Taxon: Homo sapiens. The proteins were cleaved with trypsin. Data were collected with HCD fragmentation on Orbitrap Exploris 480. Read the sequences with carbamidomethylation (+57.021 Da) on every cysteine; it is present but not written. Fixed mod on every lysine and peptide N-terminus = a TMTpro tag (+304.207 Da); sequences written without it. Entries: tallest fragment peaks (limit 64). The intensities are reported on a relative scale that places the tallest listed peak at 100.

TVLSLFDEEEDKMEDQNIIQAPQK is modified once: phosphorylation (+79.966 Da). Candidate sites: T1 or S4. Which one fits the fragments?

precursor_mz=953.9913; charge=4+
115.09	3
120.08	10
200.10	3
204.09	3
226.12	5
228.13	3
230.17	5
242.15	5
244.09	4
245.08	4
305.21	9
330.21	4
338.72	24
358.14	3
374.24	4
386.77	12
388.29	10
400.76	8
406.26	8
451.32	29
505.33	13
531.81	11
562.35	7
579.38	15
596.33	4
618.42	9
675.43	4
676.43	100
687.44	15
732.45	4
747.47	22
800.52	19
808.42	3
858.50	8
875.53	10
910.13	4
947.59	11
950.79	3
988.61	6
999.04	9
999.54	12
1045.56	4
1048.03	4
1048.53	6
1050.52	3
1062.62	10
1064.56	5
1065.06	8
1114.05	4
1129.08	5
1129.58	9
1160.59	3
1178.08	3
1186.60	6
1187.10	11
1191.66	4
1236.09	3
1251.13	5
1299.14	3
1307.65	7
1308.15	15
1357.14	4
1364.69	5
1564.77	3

The site turns out to be S4: TVLS(+79.97)LFDEEEDKMEDQNIIQAPQK. b1 at 406.26, b2 at 505.33 and b3 at 618.42 can be matched with the modification on S4, but not with it on T1.

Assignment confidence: 99%
What each peak is:
- 120.08: imm(F)
- 200.10: internal QA
- 226.12: internal PQ
- 228.13: internal NI
- 242.15: internal IQ
- 244.09: internal DQ
- 245.08: internal DE
- 305.21: whole tag
- 330.21: y3-NH3++
- 338.72: y3++
- 358.14: internal DQN
- 374.24: y4++
- 406.26: b1
- 451.32: y1
- 505.33: b2
- 562.35: y2-NH3
- 579.38: y2
- 618.42: b3
- 676.43: y3
- 687.44: b4-H3PO4
- 747.47: y4
- 800.52: b5-H3PO4
- 808.42: internal EDKM
- 858.50: y5-NH3
- 875.53: y5
- 947.59: b6-H3PO4
- 988.61: y6
- 999.04: b12-H3PO4++
- 999.54: b12-H3PO4++ isotope
- 1045.56: b6
- 1048.03: b12++
- 1048.53: b12++ isotope
- 1062.62: b7-H3PO4
- 1064.56: b13-H3PO4++
- 1065.06: b13-H3PO4++ isotope
- 1129.08: b14-H3PO4++
- 1129.58: b14-H3PO4++ isotope
- 1160.59: b7
- 1186.60: b15-H3PO4++
- 1187.10: b15-H3PO4++ isotope
- 1191.66: b8-H3PO4
- 1307.65: b17-H3PO4++
- 1308.15: b17-H3PO4++ isotope
- 1564.77: b11-H3PO4